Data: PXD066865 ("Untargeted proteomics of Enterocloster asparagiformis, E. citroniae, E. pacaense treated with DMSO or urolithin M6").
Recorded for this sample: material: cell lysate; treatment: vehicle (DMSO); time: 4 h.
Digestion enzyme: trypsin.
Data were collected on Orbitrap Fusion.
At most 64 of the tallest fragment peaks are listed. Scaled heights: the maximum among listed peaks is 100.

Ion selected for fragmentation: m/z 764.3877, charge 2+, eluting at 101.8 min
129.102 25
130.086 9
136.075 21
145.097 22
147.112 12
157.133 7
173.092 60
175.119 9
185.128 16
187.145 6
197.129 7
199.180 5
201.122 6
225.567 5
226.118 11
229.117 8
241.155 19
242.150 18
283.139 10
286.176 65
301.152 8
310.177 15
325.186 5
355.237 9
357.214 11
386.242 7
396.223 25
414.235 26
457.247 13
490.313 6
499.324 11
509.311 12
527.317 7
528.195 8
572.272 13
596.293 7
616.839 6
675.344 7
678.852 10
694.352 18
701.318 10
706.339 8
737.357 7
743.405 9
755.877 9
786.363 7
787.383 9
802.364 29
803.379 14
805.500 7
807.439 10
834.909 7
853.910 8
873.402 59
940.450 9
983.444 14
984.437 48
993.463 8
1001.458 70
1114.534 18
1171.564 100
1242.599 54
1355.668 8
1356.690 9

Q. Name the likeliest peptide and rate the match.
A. TALAGIQATEDFYK (confidence 0.99)

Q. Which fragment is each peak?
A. 129.102 = y1-H2O, 130.086 = y1-NH3, 136.075 = Imm-Y, 145.097 = a2, 147.112 = y1, 157.133 = internal AL-CO, 173.092 = b2, 185.128 = internal AL, 242.150 = internal IQ, 283.139 = internal QAT-H2O, 286.176 = b3, 301.152 = internal QAT, 310.177 = y2, 355.237 = internal LAGI, 357.214 = b4, 386.242 = a5, 396.223 = b5-H2O, 414.235 = b5, 457.247 = y3, 499.324 = a6, 509.311 = b6-H2O, 527.317 = b6, 572.272 = y4, 701.318 = y5, 755.877 = precursor-NH3++, 802.364 = y6, 873.402 = y7, 983.444 = y8-H2O, 984.437 = y8-NH3, 1001.458 = y8, 1114.534 = y9, 1171.564 = y10, 1242.599 = y11, 1355.668 = y12

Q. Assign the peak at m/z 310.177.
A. The peak at m/z 310.177 is y2: the last 2 residues (YK), charge 1+.

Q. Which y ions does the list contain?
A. y1, y2, y3, y4, y5, y6, y7, y8, y9, y10, y11 and y12.

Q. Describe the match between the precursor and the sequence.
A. Calculation gives m/z 764.3881, hence an error of -0.5 ppm.

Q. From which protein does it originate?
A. Alcohol dehydrogenase YqhD (Iron-dependent ADH family) (ABID13_003162, A0AA41K5U5, Enterocloster citroniae), residues 327 to 340; the same sequence is also encoded elsewhere (other genes: 1).